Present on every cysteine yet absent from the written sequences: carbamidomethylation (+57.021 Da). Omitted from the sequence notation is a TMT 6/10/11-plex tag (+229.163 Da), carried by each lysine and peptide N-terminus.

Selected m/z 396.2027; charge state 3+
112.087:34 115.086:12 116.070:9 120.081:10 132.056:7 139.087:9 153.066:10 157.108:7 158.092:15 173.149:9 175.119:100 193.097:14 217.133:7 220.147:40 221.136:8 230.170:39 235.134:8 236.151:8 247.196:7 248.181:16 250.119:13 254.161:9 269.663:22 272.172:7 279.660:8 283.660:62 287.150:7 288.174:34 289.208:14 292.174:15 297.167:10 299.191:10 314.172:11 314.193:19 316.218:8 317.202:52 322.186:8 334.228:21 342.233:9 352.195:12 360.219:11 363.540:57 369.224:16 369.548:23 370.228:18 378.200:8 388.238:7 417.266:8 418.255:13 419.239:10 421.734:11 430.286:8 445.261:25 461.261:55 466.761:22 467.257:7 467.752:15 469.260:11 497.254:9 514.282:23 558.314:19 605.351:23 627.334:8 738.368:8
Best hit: SQS[Phospho]PFRR, probability 99%
Mods: phosphorylation on S3
Precursor mass error: +0.3 ppm
Protein: Ribosome biogenesis protein BOP1 (BOP1, Q14137)
Species: Homo sapiens
Precursor neutral mass: 1185.586 Da
Residues the ladder does not order: P4-R6
Fragment annotation:
112.087 34 R-NH3 immonium
115.086 12 ?
116.070 9 ?
120.081 10 F immonium
132.056 7 ?
139.087 9 ?
153.066 10 ?
157.108 7 y1-H2O
158.092 15 y1-NH3
173.149 9 ?
175.119 100 y1
193.097 14 ?
217.133 7 ?
220.147 40 ?
221.136 8 ?
230.170 39 tag ion
235.134 8 ?
236.151 8 ?
247.196 7 ?
248.181 16 ?
250.119 13 ?
254.161 9 ?
269.663 22 ?
272.172 7 ?
279.660 8 y4-NH3++
283.660 62 ?
287.150 7 ?
288.174 34 y4++
289.208 14 a1
292.174 15 ?
297.167 10 ?
299.191 10 ?
314.172 11 ?
314.193 19 y2-NH3
316.218 8 ?
317.202 52 b1
322.186 8 ?
334.228 21 ?
342.233 9 ?
352.195 12 ?
360.219 11 ?
363.540 57 prec-H3PO4+++
369.224 16 ?
369.548 23 ?
370.228 18 ?
378.200 8 ?
388.238 7 ?
417.266 8 a2
418.255 13 ?
419.239 10 ?
421.734 11 ?
430.286 8 ?
445.261 25 b2
461.261 55 y3-NH3
466.761 22 ?
467.257 7 ?
467.752 15 ?
469.260 11 ?
497.254 9 ?
514.282 23 b3-H3PO4
558.314 19 y4-NH3
605.351 23 ?
627.334 8 ?
738.368 8 ?

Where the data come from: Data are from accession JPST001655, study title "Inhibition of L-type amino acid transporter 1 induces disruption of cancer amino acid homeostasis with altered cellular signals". The sample under study is from Homo sapiens. Phosphoproteomics of three human biliary tract cancer cell lines treated briefly with the LAT1 inhibitor JPH203 versus untreated controls. Cells were treated for 15 or 30 minutes to find immediate phosphorylation signaling changes. Conditions of this sample: material: biliary tract cancer cells; strain: KKU-100; time: 15 min; extract: Fe(III)-IMAC phosphopeptide enrichment. Proteins were proteolysed with trypsin. MS used: Q Exactive.